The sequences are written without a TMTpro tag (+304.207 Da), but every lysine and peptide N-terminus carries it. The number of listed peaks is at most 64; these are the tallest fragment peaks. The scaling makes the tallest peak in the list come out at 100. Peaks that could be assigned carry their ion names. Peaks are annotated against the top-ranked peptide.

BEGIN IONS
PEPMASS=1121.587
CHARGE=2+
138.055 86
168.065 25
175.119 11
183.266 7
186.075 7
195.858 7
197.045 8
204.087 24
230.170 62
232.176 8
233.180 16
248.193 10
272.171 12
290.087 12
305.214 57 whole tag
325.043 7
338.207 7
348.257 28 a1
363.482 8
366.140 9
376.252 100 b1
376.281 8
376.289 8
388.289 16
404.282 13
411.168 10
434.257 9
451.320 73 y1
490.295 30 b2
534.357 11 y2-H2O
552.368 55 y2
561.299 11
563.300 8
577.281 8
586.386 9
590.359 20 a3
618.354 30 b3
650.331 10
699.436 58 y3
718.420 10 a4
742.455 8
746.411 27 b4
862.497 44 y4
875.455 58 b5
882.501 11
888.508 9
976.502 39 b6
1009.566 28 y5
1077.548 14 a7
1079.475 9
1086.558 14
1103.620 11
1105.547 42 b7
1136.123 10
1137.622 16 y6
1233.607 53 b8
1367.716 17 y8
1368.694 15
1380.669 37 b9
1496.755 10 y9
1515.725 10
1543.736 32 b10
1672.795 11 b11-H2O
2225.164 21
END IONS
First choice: ANQQETEQFYFTK (confident, 99%)
Chemical formula: C89[13C]14H154N20[15N]4O31 | Calculated monoisotopic mass: 2241.1563 Da | Explained intensity: 62% | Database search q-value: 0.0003 | Taxon: Mus musculus | Neutral mass: 2241.159 Da | Order not shown by the fragments: none

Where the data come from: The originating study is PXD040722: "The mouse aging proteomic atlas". Sample from Mus musculus. Proteomic atlas of aging across eight mouse tissues (aorta, brain, heart, kidney, liver, lung, gastrocnemius muscle, abdominal skin) from male mice aged 6, 15, 24 and 30 months, with 4 biological replicates per age. Whole-tissue lysates and, for five tissues, a low-soluble protein-enriched fraction were analysed with TMT16plex labelling, so each multiplexed run combines all ages. Sample conditions: strain: C57BL/6J; genotype: wild type; mixed in run: ages 6, 15, 24 and 30 months. Peptides were generated by digestion with trypsin. The spectra were recorded on Orbitrap Fusion Lumos.